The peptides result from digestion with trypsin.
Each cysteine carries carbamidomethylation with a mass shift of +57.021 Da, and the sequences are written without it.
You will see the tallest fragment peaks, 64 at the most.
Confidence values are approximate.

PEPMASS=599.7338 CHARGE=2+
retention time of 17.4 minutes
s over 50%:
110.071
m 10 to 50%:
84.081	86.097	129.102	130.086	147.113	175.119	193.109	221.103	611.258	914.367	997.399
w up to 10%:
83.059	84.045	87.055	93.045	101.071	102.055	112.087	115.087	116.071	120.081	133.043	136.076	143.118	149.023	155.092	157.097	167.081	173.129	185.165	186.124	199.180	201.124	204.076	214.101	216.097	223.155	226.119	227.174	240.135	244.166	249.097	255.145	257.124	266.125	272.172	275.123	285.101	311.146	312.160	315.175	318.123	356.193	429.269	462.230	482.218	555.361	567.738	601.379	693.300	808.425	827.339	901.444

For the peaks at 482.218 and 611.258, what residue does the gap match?
gap=129.040; residue=glutamate (E); residue mass=129.043

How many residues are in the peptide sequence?
9 amino acid residues.

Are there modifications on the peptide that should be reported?
Yes. Modification list: oxidation on M2.

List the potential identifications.
HM(ox)STDEFCR, probability 99%

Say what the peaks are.
84.045 → imm. E-H2O
102.055 → imm. E
110.071 → imm. H
112.087 → imm. R-NH3
120.081 → imm. F
133.043 → imm. C(cam)
175.119 → y1+
221.103 → b2-CH4SO+
285.101 → b2+
318.123 → y2-NH3+
482.218 → y3+
567.738 → p-CH4SO++
611.258 → y4+
827.339 → y6+
914.367 → y7+
997.399 → y8-CH4SO+

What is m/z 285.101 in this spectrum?
For m/z 285.101, the assignment is b2+: the first 2 residues (HM), charge 1+.